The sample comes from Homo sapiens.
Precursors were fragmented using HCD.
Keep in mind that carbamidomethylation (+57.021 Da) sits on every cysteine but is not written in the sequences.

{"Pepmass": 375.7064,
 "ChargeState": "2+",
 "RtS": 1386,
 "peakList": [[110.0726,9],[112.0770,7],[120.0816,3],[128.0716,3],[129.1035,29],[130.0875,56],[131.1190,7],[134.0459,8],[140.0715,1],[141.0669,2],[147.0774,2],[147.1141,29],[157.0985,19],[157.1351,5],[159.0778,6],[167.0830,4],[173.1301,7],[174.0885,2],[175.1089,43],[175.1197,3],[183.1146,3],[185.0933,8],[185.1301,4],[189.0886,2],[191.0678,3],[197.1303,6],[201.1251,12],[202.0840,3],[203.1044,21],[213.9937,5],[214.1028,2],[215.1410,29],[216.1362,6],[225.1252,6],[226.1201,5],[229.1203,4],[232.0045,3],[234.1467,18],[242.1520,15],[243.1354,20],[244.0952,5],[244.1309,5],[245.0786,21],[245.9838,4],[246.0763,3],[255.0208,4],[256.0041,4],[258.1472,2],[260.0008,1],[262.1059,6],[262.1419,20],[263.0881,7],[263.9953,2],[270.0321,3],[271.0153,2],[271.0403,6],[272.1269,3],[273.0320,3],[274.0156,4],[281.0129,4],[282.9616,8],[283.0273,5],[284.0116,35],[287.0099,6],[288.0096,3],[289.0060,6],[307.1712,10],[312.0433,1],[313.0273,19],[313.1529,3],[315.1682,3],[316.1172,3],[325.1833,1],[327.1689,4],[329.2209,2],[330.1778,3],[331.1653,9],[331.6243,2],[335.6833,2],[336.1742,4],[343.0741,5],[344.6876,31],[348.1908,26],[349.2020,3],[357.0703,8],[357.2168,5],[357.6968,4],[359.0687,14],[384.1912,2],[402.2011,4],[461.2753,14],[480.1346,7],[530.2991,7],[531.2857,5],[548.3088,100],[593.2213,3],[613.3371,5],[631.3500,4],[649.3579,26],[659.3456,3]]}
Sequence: TTSLNSK
Reliability: near certain, 99%
Modifications: none
Elemental formula: C30H55N9O13
Intensity explained: 50%
Bond coverage: 6 of 6
Residues the ladder does not order: none
What each peak is: 129.1035 -> y1-H2O | 130.0875 -> y1-NH3 | 147.1141 -> y1 | 173.1301 -> internal-SL-CO | 174.0885 -> internal-NS-CO | 175.1089 -> a2 | 183.1146 -> internal-SL-H2O | 185.0933 -> b2-H2O | 189.0886 -> internal-TS | 201.1251 -> internal-SL | 202.0840 -> internal-NS | 203.1044 -> b2 | 216.1362 -> y2-H2O | 234.1467 -> y2 | 262.1419 -> a3 | 272.1269 -> b3-H2O | 315.1682 -> internal-SLN | 325.1833 -> y6++ | 330.1778 -> y3-H2O | 331.1653 -> y3-NH3 | 348.1908 -> y3 | 402.2011 -> internal-SLNS | 461.2753 -> y4 | 530.2991 -> y5-H2O | 531.2857 -> y5-NH3 | 548.3088 -> y5 | 631.3500 -> y6-H2O | 649.3579 -> y6